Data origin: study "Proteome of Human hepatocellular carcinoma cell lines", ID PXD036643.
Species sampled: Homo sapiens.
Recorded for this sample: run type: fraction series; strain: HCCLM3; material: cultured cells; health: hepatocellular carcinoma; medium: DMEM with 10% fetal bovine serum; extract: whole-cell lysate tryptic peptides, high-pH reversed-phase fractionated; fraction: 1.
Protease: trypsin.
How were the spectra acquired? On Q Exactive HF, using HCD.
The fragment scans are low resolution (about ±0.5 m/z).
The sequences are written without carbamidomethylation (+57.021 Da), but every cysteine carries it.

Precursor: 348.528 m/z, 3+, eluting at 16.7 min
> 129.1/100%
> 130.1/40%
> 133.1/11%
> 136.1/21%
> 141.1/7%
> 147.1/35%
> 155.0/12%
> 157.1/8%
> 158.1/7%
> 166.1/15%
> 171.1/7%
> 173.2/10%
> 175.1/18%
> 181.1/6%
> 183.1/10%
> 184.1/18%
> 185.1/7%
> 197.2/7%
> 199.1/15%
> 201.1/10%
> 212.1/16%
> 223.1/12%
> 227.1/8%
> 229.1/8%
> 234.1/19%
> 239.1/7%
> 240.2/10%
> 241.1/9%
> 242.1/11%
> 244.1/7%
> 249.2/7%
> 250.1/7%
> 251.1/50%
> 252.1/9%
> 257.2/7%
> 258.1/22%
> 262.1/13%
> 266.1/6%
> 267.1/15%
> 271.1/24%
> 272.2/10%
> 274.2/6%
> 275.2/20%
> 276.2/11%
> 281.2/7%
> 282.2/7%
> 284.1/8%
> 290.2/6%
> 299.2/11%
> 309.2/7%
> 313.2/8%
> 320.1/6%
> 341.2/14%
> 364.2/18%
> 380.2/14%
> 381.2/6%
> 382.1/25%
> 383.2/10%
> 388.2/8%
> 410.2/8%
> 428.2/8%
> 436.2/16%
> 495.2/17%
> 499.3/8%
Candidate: EQELVQAVK
P(correct): 0.55
Competing matches: VTRAFSFSK isolated at M+1 (prob. 0.15)
The evidence is split between these peptides.
Precursor neutral mass: 1042.562 Da
Peak annotations, assuming the first:
- 147.1: y1
- 223.1: y4++
- 258.1: b2
- 251.1: b4++
- 364.2: b6++
- 129.1: y1-H2O